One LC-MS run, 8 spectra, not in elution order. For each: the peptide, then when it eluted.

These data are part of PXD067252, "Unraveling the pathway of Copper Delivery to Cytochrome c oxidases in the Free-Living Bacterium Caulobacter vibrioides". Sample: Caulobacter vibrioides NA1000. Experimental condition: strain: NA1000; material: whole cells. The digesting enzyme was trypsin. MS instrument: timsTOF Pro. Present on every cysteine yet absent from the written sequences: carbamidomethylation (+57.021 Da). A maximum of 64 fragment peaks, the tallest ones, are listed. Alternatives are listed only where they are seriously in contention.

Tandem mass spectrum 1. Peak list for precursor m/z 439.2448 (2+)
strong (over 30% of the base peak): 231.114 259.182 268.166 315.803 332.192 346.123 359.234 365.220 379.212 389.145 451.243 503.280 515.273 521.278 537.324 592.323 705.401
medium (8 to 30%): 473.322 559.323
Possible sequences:
- ATLAAAFGR (probable)
Fragment assignments: y3 = 379.21; y5 = 521.28; y6 = 592.32; y7 = 705.40; b3-H2O = 268.17
tR = 30.3 min

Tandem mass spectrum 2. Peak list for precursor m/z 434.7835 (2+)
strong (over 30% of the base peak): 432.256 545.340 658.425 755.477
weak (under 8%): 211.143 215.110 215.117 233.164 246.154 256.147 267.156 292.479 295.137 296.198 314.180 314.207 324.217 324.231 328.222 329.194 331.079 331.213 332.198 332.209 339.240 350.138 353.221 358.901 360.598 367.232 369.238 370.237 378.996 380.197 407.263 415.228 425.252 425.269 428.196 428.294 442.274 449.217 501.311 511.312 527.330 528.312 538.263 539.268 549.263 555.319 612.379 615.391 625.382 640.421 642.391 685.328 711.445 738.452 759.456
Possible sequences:
- LPLLTVGR (secure)
Fragment assignments: y4 = 432.26; y5 = 545.34; y6 = 658.43; y7 = 755.48; b2 = 211.14; b3 = 324.23; y2-NH3 = 215.12; y3-NH3 = 314.18; y4-NH3 = 415.23; y5-H2O = 527.33; y5-NH3 = 528.31; y7-NH3 = 738.45; y7-H2O++ = 369.24; LTV-H2O internal = 296.20; LTV internal = 314.21; LLT internal = 328.22
tR = 36.8 min

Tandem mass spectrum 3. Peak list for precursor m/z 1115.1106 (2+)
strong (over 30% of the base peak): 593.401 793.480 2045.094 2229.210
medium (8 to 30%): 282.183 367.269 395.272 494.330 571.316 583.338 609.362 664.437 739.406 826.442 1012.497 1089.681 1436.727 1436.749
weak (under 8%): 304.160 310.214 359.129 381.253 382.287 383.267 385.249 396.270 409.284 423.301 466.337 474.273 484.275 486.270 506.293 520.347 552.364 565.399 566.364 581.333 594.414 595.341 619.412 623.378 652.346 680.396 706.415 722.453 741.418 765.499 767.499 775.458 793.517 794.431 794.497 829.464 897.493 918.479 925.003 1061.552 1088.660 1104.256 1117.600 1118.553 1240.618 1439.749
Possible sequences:
- LAPIVVAEPVVEDASPAPVAER (secure)
Fragment assignments: y2 = 304.16; y4 = 474.27; y5 = 571.32; y7 = 739.41; y8 = 826.44; y9 = 897.49; y10 = 1012.50; y12 = 1240.62; y14 = 1436.75; y20 = 2045.09; b3 = 282.18; b4 = 395.27; b5 = 494.33; b6 = 593.40; b7 = 664.44; b8 = 793.48; b11 = 1088.66; b8-H2O = 775.46; a4 = 367.27; a5 = 466.34; p = 2229.21; PIV internal = 310.21; IVVA internal = 383.27; PIVVAE internal = 609.36
tR = 40.6 min

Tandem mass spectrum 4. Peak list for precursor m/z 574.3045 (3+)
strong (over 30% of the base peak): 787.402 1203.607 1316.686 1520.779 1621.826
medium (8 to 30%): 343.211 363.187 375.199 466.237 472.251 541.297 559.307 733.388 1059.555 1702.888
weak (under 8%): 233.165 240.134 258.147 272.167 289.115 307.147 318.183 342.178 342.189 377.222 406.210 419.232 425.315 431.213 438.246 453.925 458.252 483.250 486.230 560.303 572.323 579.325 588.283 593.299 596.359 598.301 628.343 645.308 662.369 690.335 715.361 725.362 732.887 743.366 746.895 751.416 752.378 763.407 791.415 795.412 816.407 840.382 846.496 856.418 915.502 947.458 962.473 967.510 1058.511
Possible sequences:
- VTGFLGSGSKPMPVSEK (secure)
Fragment assignments: y3 = 363.19; y5 = 559.31; y7 = 787.40; y8 = 915.50; y8++ = 458.25; y10 = 1059.56; y12 = 1203.61; y13 = 1316.69; y15 = 1520.78; y16 = 1621.83; b3 = 258.15; y5-H2O = 541.30; y12-H2O++ = 593.30; y15-NH3++ = 752.38; b3-H2O = 240.13; GSGS internal = 289.12; GFL internal = 318.18; TGFL internal = 419.23
tR = 30.2 min

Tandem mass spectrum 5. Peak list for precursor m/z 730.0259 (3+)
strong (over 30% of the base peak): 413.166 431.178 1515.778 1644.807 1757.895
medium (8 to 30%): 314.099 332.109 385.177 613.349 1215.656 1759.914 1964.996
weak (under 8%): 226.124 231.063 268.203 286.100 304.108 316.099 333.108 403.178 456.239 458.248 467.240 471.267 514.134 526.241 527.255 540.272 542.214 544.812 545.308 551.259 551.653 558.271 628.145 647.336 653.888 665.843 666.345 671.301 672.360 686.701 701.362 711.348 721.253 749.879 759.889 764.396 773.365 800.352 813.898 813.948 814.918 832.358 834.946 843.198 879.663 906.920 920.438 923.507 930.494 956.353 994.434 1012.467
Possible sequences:
- DDTVIENADQFIVDRPNAR (secure)
Fragment assignments: y5 = 613.35; y10 = 1215.66; y11++ = 665.84; y12++ = 701.36; y13 = 1515.78; y14 = 1644.81; y15 = 1757.90; b2 = 231.06; b3 = 332.11; b4 = 431.18; y6-NH3 = 711.35; y8-NH3 = 923.51; y13-NH3++ = 749.88; y14-H2O++ = 813.90; b3-H2O = 314.10; b4-H2O = 413.17; b5-H2O = 526.24; a3 = 304.11; y11++ isotope = 666.35
tR = 38.0 min

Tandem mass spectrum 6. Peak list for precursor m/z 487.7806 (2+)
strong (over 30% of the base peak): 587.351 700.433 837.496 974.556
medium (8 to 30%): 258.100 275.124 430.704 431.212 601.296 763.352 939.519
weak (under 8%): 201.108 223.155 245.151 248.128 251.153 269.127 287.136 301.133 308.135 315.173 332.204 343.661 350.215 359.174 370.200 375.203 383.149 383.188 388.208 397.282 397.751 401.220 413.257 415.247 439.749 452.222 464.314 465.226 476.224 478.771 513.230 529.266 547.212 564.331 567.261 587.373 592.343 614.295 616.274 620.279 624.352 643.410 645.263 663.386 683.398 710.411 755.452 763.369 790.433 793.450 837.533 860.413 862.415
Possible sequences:
- HHLVLAER (secure)
Fragment assignments: y3 = 375.20; y5 = 587.35; y6 = 700.43; y7 = 837.50; b2 = 275.12; b3 = 388.21; y2-NH3 = 287.14; b3-H2O = 370.20; p-H2O++ = 478.77; p = 974.56; HLV internal = 350.22; LVLA internal = 397.28
tR = 17.2 min

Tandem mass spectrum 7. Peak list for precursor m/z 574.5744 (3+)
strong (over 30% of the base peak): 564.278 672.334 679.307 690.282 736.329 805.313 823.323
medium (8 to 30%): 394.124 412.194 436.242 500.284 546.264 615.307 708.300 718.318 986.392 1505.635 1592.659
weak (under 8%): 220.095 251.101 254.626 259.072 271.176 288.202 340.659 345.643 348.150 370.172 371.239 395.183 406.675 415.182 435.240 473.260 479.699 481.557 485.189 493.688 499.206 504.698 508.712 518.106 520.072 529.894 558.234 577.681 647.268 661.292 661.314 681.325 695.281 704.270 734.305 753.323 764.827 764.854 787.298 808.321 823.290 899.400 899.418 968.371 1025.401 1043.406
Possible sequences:
- ESGRYDDYGDEM(+15.99)LR (secure)
Fragment assignments: y2 = 288.20; y3 = 435.24; y4 = 564.28; y5 = 679.31; y6 = 736.33; y7 = 899.40; y12 = 1505.64; y12++ = 753.32; y13 = 1592.66; b6 = 708.30; b7 = 823.32; b8 = 986.39; b8++ = 493.69; b9 = 1043.41; y2-NH3 = 271.18; y3-CH4SO = 371.24; y4-CH4SO = 500.28; y4-H2O = 546.26; y5-CH4SO = 615.31; y5-H2O = 661.29; y6-CH4SO = 672.33; y6-H2O = 718.32; y8-NH3++ = 499.21; b4-H2O = 412.19; b6-H2O = 690.28; b6-H2O++ = 345.64; b7-H2O = 805.31; b8-H2O = 968.37; b8-NH3++ = 485.19; b9-H2O = 1025.40; YDD internal = 394.12
tR = 22.0 min

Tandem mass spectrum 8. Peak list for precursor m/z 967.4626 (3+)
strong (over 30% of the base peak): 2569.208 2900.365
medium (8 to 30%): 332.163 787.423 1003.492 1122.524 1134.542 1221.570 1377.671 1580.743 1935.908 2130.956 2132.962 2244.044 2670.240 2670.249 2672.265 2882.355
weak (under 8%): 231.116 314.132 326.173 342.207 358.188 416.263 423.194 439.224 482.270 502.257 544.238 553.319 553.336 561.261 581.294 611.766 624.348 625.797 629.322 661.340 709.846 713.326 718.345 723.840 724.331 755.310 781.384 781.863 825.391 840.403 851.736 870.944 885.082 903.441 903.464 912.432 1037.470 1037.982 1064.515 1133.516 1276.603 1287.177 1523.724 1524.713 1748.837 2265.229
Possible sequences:
- VMTPDLIGHDGASSAAGVSMTDYAHQIR (secure)
Fragment assignments: y3 = 416.26; y4 = 553.32; y5 = 624.35; y6 = 787.42; y8 = 1003.49; y8++ = 502.26; y9 = 1134.54; y10 = 1221.57; y12 = 1377.67; y20++ = 1037.47; y21 = 2130.96; y22 = 2244.04; y22++ = 1122.52; y25 = 2569.21; y26 = 2670.25; b2 = 231.12; b3 = 332.16; b5 = 544.24; b16 = 1523.72; b17 = 1580.74; b18++ = 840.40; b13-H2O = 1276.60; b17-H2O++ = 781.86; b19-H2O = 1748.84; p = 2900.37; TPD internal = 314.13; PDL internal = 326.17
tR = 36.5 min